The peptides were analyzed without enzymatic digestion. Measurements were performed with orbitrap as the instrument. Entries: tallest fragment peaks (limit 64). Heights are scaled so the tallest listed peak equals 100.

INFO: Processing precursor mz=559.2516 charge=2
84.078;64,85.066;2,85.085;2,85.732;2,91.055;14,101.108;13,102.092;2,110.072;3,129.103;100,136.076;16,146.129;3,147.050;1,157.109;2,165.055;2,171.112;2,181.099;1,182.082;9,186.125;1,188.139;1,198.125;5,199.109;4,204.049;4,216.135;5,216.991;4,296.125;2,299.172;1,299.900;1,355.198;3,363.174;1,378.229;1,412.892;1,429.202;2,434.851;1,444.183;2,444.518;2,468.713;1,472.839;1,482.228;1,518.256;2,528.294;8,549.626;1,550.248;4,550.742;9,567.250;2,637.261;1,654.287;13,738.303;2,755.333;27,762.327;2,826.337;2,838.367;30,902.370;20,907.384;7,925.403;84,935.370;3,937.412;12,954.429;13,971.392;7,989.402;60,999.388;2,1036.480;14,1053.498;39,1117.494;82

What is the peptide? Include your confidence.
1. KSM(+15.99)TSRDNY, probability 0.99

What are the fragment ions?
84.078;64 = n/a,85.066;2 = n/a,85.085;2 = n/a,85.732;2 = n/a,91.055;14 = n/a,101.108;13 = a1+,102.092;2 = n/a,110.072;3 = n/a,129.103;100 = n/a,136.076;16 = immonium Y,146.129;3 = n/a,147.050;1 = n/a,157.109;2 = n/a,165.055;2 = n/a,171.112;2 = n/a,181.099;1 = n/a,182.082;9 = y1+,186.125;1 = n/a,188.139;1 = a2+,198.125;5 = b2-H2O+,199.109;4 = b2-NH3+,204.049;4 = n/a,216.135;5 = b2+,216.991;4 = n/a,296.125;2 = y2+,299.172;1 = b3-CH4SO+,299.900;1 = n/a,355.198;3 = n/a,363.174;1 = b3+,378.229;1 = n/a,412.892;1 = n/a,429.202;2 = n/a,434.851;1 = n/a,444.183;2 = n/a,444.518;2 = n/a,468.713;1 = b8++,472.839;1 = n/a,482.228;1 = n/a,518.256;2 = n/a,528.294;8 = n/a,549.626;1 = n/a,550.248;4 = parent-H2O++,550.742;9 = parent-NH3++,567.250;2 = y4+,637.261;1 = y5-NH3+,654.287;13 = y5+,738.303;2 = y6-NH3+,755.333;27 = y6+,762.327;2 = n/a,826.337;2 = n/a,838.367;30 = y7-CH4SO+,902.370;20 = y7+,907.384;7 = n/a,925.403;84 = y8-CH4SO+,935.370;3 = n/a,937.412;12 = n/a,954.429;13 = n/a,971.392;7 = y8-H2O+,989.402;60 = y8+,999.388;2 = n/a,1036.480;14 = n/a,1053.498;39 = n/a,1117.494;82 = parent+

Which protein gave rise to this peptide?
RNA demethylase ALKBH5 (ALKBH5, Q6P6C2), residues 15 to 23.

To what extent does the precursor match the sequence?
The m/z calculates to 559.2508, so the error is +1.5 ppm.

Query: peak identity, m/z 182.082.
The peak at m/z 182.082 is the ion y1+, which here means the last residue (Y), charge 1+.

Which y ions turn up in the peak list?
y1, y2, y4, y5, y6, y7 and y8.